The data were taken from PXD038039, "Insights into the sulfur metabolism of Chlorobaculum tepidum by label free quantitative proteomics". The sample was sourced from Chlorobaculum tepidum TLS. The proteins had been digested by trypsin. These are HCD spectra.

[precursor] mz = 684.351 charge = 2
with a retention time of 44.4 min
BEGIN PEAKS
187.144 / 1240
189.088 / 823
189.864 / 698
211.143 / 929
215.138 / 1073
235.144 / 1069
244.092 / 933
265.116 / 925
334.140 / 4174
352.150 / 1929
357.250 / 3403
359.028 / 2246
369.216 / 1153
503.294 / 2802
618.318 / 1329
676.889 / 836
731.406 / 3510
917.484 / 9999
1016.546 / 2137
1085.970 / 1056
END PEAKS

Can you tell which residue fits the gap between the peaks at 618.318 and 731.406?
The interval measures 113.088 and matches leucine or isoleucine (L/I), residue mass 113.084.

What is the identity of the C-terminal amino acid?
Residue: arginine (R).

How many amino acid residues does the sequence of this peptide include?
It contains 11 residues.

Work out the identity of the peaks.
189.09 (b2), 244.09 (int. DQ), 334.14 (b3-H2O), 352.15 (b3), 503.29 (y4), 618.32 (y5), 731.41 (y6), 917.48 (y7), 1016.55 (y8)

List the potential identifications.
STYVWLDQLSR
Posterior probability: 0.99

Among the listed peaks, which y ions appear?
y4, y5, y6, y7 and y8.

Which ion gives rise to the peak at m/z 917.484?
For m/z 917.484, the assignment is y7: the last 7 residues (WLDQLSR), charge 1+.

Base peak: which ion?
m/z 917.484 is identified as y7, representing the last 7 residues (WLDQLSR), charge 1+.

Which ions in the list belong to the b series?
b2 and b3.